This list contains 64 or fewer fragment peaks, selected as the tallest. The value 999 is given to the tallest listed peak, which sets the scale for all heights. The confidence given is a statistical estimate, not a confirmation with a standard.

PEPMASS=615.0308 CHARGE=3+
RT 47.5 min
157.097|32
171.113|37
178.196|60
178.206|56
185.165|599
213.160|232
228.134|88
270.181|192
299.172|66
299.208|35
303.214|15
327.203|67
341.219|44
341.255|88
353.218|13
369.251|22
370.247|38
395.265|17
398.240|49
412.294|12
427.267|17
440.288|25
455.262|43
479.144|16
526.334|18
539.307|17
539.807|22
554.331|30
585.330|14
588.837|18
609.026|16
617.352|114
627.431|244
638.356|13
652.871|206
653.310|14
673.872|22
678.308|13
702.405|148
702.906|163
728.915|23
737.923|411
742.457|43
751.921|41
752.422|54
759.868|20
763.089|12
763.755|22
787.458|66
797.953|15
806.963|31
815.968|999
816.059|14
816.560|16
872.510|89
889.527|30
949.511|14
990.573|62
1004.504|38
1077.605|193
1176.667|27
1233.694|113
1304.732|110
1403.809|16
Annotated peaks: y16^2+ 815.968, a2 185.165, y14^2+ 737.923, y5 627.431, b2 213.160, y12^2+ 652.871, y9 1077.605, b3 270.181, y13^2+ isotope 702.906, y13^2+ 702.405, y11^2+ 617.352, y11 1233.694, y12 1304.732, y17^2+ 872.510, internal-GVA 228.134, a4 341.255, internal-GVAV 327.203, internal-AVAG 299.172, y15^2+ 787.458, y8 990.573, internal-IGVA 341.219, y6 742.457, internal-IG 171.113, internal-GV 157.097, y16-18^2+ 806.963, y7 889.527, y10 1176.667, b5 440.288, y14-18^2+ 728.915, y9^2+ isotope 539.807, b4 369.251, y10^2+ 588.837, y9^2+ 539.307, y13 1403.809, parent-18^3+ 609.026, y2 303.214, a5 412.294
Sequence: VIGVAVAGVSTFDPVKRK
Assignment confidence: 0.99
Theoretical neutral mass: 1842.0727 Da; Mass error: -1.2 ppm; Intensity explained: 87%; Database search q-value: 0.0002; Neutral mass: 1842.071 Da

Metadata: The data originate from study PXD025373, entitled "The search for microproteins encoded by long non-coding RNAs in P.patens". The analysed material came from Physcomitrium patens. The sample: material: gametophore; extract: endogenous peptides. Digestion: none; peptides measured without protease treatment. Peptides were fragmented with HCD and the spectra were recorded on Q Exactive HF.